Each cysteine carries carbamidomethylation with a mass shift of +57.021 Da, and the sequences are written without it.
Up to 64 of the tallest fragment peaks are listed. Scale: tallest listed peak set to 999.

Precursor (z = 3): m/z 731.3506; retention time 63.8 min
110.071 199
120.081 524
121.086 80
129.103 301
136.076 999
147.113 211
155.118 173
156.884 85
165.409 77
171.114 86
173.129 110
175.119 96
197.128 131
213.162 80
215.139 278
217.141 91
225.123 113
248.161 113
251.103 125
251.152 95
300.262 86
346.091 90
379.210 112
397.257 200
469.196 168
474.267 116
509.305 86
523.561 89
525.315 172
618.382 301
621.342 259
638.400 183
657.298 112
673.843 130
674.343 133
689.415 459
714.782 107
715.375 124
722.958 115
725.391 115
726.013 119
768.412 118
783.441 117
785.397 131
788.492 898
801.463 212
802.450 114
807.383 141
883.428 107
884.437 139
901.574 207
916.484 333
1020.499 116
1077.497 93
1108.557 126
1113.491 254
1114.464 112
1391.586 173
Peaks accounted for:
y1: 147.113
y3: 397.257
y4: 525.315
y5: 638.400
y6: 801.463
y7: 916.484
b1: 155.118
b4: 474.267
b5: 621.342
b6: 768.412
b7: 883.428
b9: 1113.491
b11: 1391.586
y1-H2O: 129.103
int DDD: 346.091
int LQH: 379.210
imm H: 110.071
imm F: 120.081
imm Y: 136.076
imm F M+1: 121.086
Likeliest peptide: [Delta:H(2)C(2)]-KYGVFFDDDYDYLQHLK
Confidence in the match: 80%
Lower-ranked matches: other (confidence 20%)

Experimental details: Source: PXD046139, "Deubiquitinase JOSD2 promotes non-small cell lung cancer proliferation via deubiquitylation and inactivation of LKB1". Sample: Homo sapiens. The study asks how the deubiquitinase JOSD2 promotes non-small cell lung cancer growth, and it identifies LKB1 as a substrate whose kinase activity JOSD2 suppresses. Protein digestion was performed with trypsin. The measurements used Q Exactive Plus as the mass spectrometer and HCD for fragmentation.